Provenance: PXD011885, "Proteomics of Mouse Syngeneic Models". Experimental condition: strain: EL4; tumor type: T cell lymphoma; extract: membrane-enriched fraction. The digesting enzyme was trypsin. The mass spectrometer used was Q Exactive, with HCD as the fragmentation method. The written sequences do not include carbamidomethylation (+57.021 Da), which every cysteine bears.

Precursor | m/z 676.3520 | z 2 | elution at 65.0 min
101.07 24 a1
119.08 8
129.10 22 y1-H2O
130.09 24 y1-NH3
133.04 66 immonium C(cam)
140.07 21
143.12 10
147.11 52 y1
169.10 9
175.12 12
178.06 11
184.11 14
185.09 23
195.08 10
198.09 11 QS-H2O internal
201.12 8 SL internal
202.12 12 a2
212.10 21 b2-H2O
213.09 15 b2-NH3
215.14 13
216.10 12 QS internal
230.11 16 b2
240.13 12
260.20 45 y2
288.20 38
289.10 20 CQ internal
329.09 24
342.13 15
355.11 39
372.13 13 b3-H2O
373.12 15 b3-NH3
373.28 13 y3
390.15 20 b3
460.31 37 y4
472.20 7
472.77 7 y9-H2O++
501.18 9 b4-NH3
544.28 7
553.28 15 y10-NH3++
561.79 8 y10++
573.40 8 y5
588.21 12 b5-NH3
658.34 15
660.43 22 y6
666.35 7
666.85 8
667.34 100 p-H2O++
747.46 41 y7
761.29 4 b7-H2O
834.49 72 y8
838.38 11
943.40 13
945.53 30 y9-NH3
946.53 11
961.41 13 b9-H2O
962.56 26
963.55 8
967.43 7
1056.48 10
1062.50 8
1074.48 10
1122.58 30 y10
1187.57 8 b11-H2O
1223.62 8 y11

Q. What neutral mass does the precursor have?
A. Mass (neutral) 1350.689 Da, computed as (m/z − 1.00728) × 2.

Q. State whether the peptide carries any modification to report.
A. No modification to report.

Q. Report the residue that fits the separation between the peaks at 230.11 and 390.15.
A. The observed gap, 160.04, agrees with the residue mass of cysteine (C) with carbamidomethylation, 160.03.

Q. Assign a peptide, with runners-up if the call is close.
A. QTCQSSSLSLLK (confidence 0.99)

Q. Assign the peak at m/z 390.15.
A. It is b3 at m/z 390.15: the first 3 residues (QTC), charge 1+.

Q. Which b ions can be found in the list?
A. b2 and b3.

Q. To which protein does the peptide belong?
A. Killer cell lectin-like receptor, subfamily A, member 1 (Klra1, Q8MHR8), residues 165 to 176.

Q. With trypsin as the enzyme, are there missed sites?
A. No missed cleavages.